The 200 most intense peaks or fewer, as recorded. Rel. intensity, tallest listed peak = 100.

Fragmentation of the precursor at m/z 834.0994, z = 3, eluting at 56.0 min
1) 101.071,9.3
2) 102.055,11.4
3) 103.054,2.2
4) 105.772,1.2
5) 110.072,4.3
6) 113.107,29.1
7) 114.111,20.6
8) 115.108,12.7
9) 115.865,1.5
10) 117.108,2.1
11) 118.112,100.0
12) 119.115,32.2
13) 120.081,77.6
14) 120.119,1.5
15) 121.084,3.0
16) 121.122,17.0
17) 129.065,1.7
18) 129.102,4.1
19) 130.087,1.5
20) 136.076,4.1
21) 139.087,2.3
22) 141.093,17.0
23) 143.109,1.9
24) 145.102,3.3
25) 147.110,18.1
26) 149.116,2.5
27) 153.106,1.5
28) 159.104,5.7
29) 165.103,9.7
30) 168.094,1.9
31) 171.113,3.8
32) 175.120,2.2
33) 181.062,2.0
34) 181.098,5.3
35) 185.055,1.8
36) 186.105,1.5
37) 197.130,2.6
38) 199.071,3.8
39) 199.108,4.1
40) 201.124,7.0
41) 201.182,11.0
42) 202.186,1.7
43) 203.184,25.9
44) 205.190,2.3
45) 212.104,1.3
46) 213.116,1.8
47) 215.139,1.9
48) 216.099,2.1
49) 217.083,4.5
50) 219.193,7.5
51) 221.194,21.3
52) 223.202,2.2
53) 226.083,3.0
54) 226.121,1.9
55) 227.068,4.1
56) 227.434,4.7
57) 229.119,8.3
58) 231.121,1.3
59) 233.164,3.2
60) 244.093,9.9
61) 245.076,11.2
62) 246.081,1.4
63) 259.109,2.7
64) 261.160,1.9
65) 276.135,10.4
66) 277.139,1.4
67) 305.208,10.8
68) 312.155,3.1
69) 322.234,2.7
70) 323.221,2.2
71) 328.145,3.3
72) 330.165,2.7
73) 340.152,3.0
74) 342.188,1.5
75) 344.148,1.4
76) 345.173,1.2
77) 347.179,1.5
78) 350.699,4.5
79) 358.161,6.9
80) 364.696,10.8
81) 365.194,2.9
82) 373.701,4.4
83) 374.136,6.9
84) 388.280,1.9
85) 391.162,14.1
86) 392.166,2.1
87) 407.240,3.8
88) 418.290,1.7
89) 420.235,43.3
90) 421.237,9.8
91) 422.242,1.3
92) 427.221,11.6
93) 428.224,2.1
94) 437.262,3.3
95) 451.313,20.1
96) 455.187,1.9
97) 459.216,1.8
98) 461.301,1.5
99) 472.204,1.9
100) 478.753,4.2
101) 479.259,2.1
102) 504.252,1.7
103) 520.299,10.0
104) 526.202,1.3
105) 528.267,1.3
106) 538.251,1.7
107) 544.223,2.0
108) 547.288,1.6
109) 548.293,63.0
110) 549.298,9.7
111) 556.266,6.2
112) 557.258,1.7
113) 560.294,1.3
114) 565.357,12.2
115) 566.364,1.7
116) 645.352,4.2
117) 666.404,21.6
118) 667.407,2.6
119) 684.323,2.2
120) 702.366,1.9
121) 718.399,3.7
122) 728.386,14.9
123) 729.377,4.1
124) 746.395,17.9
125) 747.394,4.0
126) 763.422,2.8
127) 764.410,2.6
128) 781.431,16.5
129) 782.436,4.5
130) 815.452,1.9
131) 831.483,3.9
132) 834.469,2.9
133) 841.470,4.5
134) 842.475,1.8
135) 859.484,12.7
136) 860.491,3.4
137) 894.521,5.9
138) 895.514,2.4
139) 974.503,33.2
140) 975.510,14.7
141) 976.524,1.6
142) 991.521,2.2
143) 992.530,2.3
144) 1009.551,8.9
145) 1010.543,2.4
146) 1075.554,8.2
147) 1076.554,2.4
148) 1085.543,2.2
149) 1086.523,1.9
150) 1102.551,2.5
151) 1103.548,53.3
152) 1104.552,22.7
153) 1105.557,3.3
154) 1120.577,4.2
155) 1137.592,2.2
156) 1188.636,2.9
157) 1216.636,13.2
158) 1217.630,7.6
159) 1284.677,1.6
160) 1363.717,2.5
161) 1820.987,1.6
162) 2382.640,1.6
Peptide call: [iTRAQ8plex]-DQPTIDEIFQDLDTNK[iTRAQ8plex] - 99%
Molecular formula: C95[13C]14H174N26[15N]2O38
Calculated monoisotopic mass: 2499.2954 Da
Explained intensity: 67%
Bond coverage: 15 of 15
Organism: Capra hircus
Order taken from the database: none
Fragment assignments: 118.112 -> reporter ion, 548.293 -> b2, 1103.548 -> b7, 420.235 -> b1, 974.503 -> b6, 119.115 -> reporter ion, 113.107 -> reporter ion, 1104.552 -> b7 isotope, 666.404 -> y3, 114.111 -> reporter ion, 451.313 -> y1, 746.395 -> b4, 121.122 -> reporter ion, 781.431 -> y4, 728.386 -> b4-H2O, 975.510 -> b6 isotope, 1216.636 -> b8, 115.108 -> reporter ion, 859.484 -> b5, 565.357 -> y2, 102.055 -> imm E, 245.076 -> int DE, 305.208 -> tag ion, 276.135 -> int FQ, 520.299 -> a2, 244.093 -> int QD, 421.237 -> b1 isotope, 549.298 -> b2 isotope, 101.071 -> imm Q, 1009.551 -> y6, 229.119 -> int ID, 1075.554 -> a7, 1217.630 -> b8 isotope, 201.124 -> int ID-CO, 358.161 -> int IDE, 894.521 -> y5, 181.098 -> int PT-H2O, 782.436 -> y4 isotope, 841.470 -> b5-H2O, 217.083 -> int DT, 645.352 -> b3, 1120.577 -> y7-NH3, 199.108 -> int PT, 729.377 -> b4-NH3, 747.394 -> b4 isotope, 831.483 -> a5, 171.113 -> int PT-CO, 199.071 -> int DT-H2O, 718.399 -> a4, 860.491 -> b5 isotope, 1105.557 -> b7 2nd isotope, 233.164 -> int IF-CO, 312.155 -> int TID-H2O, 1188.636 -> a8, 763.422 -> y4-H2O, 330.165 -> int TID, 667.407 -> y3 isotope, 764.410 -> y4-NH3, 1363.717 -> b9, 1076.554 -> a7 isotope, 992.530 -> y6-NH3, 991.521 -> y6-H2O, 1085.543 -> b7-H2O, 1137.592 -> y7, 117.108 -> reporter ion, 472.204 -> int QDLD, 1086.523 -> b7-NH3, 261.160 -> int IF, 215.139 -> int TI, 842.475 -> b5-H2O isotope, 566.364 -> y2 isotope, 1284.677 -> y8, 120.119 -> reporter ion, 277.139 -> int FQ isotope, 246.081 -> int DE isotope, 422.242 -> b1 2nd isotope, 560.294 -> y7-H2O++

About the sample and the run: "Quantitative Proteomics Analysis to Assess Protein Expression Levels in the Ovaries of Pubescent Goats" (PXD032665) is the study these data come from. Taxon: Capra hircus. Conditions of this sample: strain: Anhui white goat; material: ovary; itraq mix: prepubertal and pubertal ovaries. The peptides come from proteins digested with trypsin. Which instrument? Q Exactive HF.